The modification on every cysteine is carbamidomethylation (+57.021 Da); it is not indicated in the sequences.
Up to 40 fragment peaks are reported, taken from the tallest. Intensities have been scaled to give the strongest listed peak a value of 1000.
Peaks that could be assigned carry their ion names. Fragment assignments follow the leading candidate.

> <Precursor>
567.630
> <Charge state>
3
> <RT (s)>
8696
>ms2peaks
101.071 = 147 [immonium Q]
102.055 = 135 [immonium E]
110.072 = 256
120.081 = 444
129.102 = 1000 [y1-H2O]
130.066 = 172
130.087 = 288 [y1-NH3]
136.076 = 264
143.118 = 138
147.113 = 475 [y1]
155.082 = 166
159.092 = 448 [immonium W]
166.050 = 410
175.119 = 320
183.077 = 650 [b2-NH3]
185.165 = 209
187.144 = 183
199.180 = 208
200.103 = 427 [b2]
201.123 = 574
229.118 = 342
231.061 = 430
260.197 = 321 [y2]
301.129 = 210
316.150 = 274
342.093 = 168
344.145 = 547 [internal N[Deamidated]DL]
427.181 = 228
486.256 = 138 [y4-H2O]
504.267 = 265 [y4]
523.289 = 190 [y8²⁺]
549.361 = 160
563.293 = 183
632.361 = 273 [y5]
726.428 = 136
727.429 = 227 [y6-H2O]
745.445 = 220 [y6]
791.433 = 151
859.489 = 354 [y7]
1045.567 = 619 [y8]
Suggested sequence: AQN[Deamidated]DLIWNIKDELK (confidence 75%); alternatively AQNDLIWNIKDELK as its M+1 isotope (confidence 10%)
Source protein: Poly [ADP-ribose] polymerase 1 (PARP1, P09874) | Residues: 240-253 | Taxon: Homo sapiens | Measured neutral mass: 1699.868 Da

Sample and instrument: The sample derives from Homo sapiens. Experimental condition: material: peripheral blood mononuclear cells; treatment: inflammatory stimulation plus dexamethasone; extract: nuclear proteins; method: Q Exactive LC-MS/MS. Protein cleavage by trypsin. Fragmentation: HCD.